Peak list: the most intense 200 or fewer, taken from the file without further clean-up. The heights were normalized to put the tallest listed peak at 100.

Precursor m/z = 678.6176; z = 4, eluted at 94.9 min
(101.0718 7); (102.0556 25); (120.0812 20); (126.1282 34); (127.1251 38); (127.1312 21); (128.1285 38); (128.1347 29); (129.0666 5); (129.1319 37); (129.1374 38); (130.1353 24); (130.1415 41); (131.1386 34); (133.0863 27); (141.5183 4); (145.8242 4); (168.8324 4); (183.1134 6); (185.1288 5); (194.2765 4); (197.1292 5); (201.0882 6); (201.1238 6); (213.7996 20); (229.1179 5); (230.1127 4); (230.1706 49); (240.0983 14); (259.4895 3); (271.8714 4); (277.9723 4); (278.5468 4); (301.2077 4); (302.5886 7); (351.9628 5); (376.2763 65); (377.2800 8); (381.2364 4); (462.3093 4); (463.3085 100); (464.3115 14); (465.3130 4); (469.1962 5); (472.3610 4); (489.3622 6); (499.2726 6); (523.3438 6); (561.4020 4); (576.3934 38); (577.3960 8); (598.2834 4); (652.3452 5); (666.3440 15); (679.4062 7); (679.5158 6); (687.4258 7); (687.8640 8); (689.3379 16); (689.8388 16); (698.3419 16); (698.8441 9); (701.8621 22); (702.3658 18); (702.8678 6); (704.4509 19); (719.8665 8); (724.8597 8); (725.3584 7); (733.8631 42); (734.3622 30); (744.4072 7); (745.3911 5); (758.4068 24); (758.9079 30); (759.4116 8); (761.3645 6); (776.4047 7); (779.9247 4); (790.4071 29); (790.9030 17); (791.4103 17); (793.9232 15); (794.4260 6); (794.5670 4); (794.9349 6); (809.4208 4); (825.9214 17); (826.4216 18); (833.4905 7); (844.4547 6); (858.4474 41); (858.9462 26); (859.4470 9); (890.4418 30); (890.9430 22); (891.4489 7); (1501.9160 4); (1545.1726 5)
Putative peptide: [TMT6plex]-AM[Oxidation]DFDRDVLSALAEVEQLSK[TMT6plex], high, 99%
Theoretical neutral mass: 2710.4253 Da
Error: +5.9 ppm
Intensity explained: 70%
From protein: Laminin subunit beta-1 (Lamb1, P02469)
Organism: Mus musculus
Assigned peaks: y1 at 376.2763 | y2 at 463.3085 | y3 at 576.3934 | y4 at 704.4509 | y5 at 833.4905 | b1 at 301.2077 | b8++ at 598.2834 | b10++ at 698.3419 | b11++ at 733.8631 | b12++ at 790.4071 | b13++ at 825.9214 | b14++ at 890.4418 | y4-NH3 at 687.4258 | b3-CH4SO at 499.2726 | b5-CH4SO at 761.3645 | b10-H2O++ at 689.3379 | b11-H2O++ at 724.8597 | internal-LS-H2O at 183.1134 | internal-AL at 185.1288 | internal-AE at 201.0882 | internal-LS at 201.1238 | internal-EV at 229.1179 | imm. Q at 101.0718 | imm. E at 102.0556 | imm. F at 120.0812 | tag ion at 230.1706 | tag reporter at 126.1282 | tag reporter at 127.1251 | tag reporter at 127.1312 | tag reporter at 128.1285 | tag reporter at 128.1347 | tag reporter at 129.1319 | tag reporter at 129.1374 | tag reporter at 130.1353 | tag reporter at 130.1415 | tag reporter at 131.1386 | y1 iso1 at 377.2800 | y2 iso1 at 464.3115 | y2 iso2 at 465.3130 | y3 iso1 at 577.3960 | b10-H2O++ iso1 at 689.8388 | b10++ iso1 at 698.8441 | b11-H2O++ iso1 at 725.3584 | b11++ iso1 at 734.3622 | b12++ iso1 at 790.9030 | b12++ iso2 at 791.4103 | b13++ iso1 at 826.4216 | b14++ iso1 at 890.9430 | b14++ iso2 at 891.4489

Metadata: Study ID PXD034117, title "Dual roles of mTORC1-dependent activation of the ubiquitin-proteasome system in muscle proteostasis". Sample origin: Mus musculus. Experimental condition: material: skeletal muscle. Enzyme: trypsin. Data were collected on Q Exactive HF.